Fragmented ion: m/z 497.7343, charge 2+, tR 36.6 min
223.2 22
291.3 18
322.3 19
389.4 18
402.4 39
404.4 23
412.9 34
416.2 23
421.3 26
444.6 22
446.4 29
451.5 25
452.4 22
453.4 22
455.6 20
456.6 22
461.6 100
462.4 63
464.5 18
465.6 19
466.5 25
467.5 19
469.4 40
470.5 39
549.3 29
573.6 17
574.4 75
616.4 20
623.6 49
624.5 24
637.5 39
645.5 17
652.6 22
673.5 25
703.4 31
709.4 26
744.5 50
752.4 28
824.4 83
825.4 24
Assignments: 402.4 [y4] | 549.3 [y5] | 709.4 [y6] | 824.4 [y7] | 412.9 [y7²⁺] | 469.4 [y8²⁺] | 825.4 [y7 13C]
Possible peptides:
1. GLDC(cam)FGPTK (confident, 99%)
Molecular formula: C43H67N11O14S
Calculated mass: 993.4590 Da
Share of listed intensity explained: 22%
Cleavages seen: 5 of 8
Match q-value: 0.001
Protein: Phosphoribosylamine--glycine ligase (purD, Q88DK2)
Location: 87-95
Measured neutral mass: 993.454 Da

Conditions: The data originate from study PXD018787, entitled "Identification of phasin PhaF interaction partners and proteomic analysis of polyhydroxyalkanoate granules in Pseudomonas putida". Sampled organism(s): Pseudomonas putida KT2440. Sample conditions: strain: KT2440; material: PHA granules; medium: M63 nitrogen-limited minimal medium with 15 mM sodium octanoate; time: 24 hours; extract: sucrose gradient granule isolation. The proteins had been digested by trypsin. Acquired on LTQ Orbitrap Velos with CID. Fragment masses are of low resolution, good to about 0.5 m/z.